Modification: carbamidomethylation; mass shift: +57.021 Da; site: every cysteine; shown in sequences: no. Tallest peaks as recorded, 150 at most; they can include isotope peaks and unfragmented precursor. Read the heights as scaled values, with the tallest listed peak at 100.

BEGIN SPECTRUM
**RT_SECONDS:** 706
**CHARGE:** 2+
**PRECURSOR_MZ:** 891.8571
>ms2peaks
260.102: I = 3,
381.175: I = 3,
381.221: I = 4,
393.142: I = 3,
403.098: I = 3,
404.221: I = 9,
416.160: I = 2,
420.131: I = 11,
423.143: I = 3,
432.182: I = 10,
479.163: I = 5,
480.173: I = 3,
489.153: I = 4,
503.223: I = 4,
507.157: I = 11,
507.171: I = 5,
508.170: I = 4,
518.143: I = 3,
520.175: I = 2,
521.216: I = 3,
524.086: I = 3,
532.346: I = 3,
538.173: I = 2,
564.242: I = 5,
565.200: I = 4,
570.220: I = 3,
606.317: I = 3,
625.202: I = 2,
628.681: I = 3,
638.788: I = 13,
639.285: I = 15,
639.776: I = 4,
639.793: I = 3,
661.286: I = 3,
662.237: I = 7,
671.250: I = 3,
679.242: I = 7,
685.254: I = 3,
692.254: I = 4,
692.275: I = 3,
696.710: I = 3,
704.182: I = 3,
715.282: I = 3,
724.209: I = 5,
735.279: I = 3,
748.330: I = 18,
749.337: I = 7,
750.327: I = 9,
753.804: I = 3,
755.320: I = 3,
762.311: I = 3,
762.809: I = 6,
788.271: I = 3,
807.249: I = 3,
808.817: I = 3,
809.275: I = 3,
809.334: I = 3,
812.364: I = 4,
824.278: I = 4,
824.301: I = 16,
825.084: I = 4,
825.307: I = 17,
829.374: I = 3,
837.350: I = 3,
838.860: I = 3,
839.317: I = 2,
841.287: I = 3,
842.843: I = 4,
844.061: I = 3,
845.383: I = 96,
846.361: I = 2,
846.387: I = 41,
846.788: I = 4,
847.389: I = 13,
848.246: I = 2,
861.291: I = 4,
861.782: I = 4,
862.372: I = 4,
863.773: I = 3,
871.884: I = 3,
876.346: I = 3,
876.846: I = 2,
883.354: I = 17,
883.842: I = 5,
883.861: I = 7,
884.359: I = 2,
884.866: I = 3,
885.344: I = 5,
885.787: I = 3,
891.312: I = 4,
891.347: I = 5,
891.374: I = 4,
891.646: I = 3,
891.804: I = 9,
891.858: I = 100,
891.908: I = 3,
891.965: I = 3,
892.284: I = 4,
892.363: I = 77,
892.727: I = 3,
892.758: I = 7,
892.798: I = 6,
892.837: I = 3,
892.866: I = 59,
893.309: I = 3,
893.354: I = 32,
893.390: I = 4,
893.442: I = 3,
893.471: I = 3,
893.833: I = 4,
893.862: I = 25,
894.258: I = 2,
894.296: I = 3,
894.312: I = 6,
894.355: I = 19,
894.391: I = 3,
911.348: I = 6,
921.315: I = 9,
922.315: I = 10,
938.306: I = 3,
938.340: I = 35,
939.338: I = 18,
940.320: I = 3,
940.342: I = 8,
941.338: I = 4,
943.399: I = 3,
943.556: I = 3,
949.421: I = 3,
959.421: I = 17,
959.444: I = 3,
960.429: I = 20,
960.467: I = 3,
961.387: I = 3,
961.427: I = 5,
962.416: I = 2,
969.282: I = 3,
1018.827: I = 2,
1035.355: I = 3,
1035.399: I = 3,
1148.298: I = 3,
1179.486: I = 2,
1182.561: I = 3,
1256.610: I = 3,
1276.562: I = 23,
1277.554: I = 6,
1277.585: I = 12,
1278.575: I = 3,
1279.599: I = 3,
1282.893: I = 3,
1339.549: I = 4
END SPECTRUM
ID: CVCSPGYNPPSCQTR (0.99)
Modifications: only the fixed ones; Chemical formula: C71H111N23O25S3; Precursor error: -16.1 ppm; Share of listed intensity explained: 46%; Bond coverage: 8 of 14; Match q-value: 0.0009; Observed mass: 1781.700 Da; Order not fixed by the main ion series: C1-V2, P5-Y7, P10-S11, Q13-R15
Matched peaks: [(404.221, "y3 +QTR"), (564.242, "y4 +C"), (748.330, "y6 +PS"), (845.383, "y7 +P"), (959.444, "y8 +N"), (1276.562, "y11 +PGY"), (638.788, "y11++"), (762.311, "y13++ +CS"), (260.102, "b2 +CV"), (420.131, "b3 +C"), (507.171, "b4 +S"), (824.301, "b7 +PGY"), (938.340, "b8 +N"), (1035.399, "b9 +P"), (753.804, "y13-NH3++"), (489.153, "b4-H2O"), (921.315, "b8-NH3"), (883.354, "precursor-NH3++"), (891.858, "precursor++"), (432.182, "internal PGYN"), (639.285, "y11++ iso1"), (639.793, "y11++ iso2"), (749.337, "y6 iso1"), (825.307, "b7 iso1"), (846.387, "y7 iso1"), (847.389, "y7 iso2"), (883.861, "precursor-NH3++ iso1"), (884.359, "precursor-NH3++ iso2"), (884.866, "precursor-NH3++ iso3"), (922.315, "b8-NH3 iso1"), (939.338, "b8 iso1"), (940.342, "b8 iso2"), (941.338, "b8 iso3"), (1277.554, "y11 iso1")]

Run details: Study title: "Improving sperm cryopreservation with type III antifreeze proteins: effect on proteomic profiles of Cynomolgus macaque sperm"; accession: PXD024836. Sample conditions: organism: Macaca fascicularis; material: sperm. Digested with trypsin. MS instrument: timsTOF Pro.